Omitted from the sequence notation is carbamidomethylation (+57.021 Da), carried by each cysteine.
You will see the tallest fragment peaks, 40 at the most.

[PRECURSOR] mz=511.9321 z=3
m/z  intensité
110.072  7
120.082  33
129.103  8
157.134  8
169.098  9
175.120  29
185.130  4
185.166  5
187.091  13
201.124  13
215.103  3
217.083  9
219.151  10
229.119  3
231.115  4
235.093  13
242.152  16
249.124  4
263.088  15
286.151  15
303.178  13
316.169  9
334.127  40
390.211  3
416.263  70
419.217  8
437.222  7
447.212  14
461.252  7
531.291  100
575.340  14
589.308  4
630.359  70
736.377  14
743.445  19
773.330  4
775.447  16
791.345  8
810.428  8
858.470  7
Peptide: MMALQTDIVDLQR [secure, 99%]
Modifications: none | Molecular formula: C64H112N18O21S2 | Mass error: +3.5 ppm | Matched intensity: 75% | Observed mass: 1532.774 Da
Annotation:
175.120 → y1
303.178 → y2
416.263 → y3
531.291 → y4
630.359 → y5
743.445 → y6
858.470 → y7
263.088 → b2
334.127 → b3
447.212 → b4
791.345 → b7
286.151 → y2-NH3
773.330 → b7-H2O
235.093 → a2
419.217 → a4
157.134 → int AL-CO
185.130 → int AL
201.124 → int DI-CO
215.103 → int VD
217.083 → int TD
229.119 → int DI
242.152 → int LQ
316.169 → int MAL

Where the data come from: Species of origin: Homo sapiens. The proteins had been digested by trypsin. Peptide fragmentation: HCD.